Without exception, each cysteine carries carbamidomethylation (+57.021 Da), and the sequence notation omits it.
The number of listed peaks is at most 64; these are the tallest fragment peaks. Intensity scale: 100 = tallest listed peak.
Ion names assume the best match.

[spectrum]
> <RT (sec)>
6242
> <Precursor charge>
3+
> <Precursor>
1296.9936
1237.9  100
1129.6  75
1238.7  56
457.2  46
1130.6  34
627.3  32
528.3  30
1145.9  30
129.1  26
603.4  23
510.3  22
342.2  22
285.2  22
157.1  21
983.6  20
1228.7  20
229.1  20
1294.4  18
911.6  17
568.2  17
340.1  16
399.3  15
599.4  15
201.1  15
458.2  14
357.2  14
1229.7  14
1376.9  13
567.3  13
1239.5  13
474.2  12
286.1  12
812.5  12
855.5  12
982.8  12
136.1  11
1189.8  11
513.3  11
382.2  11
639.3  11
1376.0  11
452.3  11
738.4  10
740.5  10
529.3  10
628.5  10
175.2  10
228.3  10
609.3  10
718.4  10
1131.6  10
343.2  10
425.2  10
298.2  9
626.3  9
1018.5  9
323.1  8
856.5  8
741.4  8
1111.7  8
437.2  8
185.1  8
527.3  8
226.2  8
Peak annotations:
m/z 1237.9: y23++
m/z 1129.6: y10
m/z 1130.6: y10 M+1
m/z 1145.9: y21++
m/z 129.1: a2
m/z 603.4: y5
m/z 285.2: b3
m/z 157.1: b2 or y1-H2O
m/z 1228.7: y11
m/z 1294.4: y24++
m/z 911.6: b9 or y25-H2O+++
m/z 1229.7: y11 M+1
m/z 474.2: y4
m/z 812.5: b8
m/z 136.1: imm. Y
m/z 513.3: b5
m/z 382.2: b4
m/z 1376.0: y25++
m/z 175.2: y1
m/z 609.3: b6-NH3
m/z 718.4: y6
m/z 626.3: b6
Proposed peptides:
1. GVQPMLDAVIDYLPSPLDVESVQGHVPGKEDEVISR (99%)
Modified residues: none; Elemental formula: C171H274N44O57S; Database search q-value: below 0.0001; Observed mass: 3887.959 Da; Stretches of unproven order: G1-Q3, D7-A8, V9-D11, P14-S15, P16-H25, P27-E30, V33-S35

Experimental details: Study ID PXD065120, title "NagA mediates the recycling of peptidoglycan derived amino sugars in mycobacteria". In terms of species, the sample is from Mycolicibacterium smegmatis. Recorded for this sample: material: whole cells; medium: Middlebrook 7H9; time: mid-exponential phase (OD600 0.8); genotype: nagA deletion mutant. Proteolysis was carried out with trypsin. The instrument in this experiment was Orbitrap Fusion. Expect fragment mass errors of up to 0.5 m/z.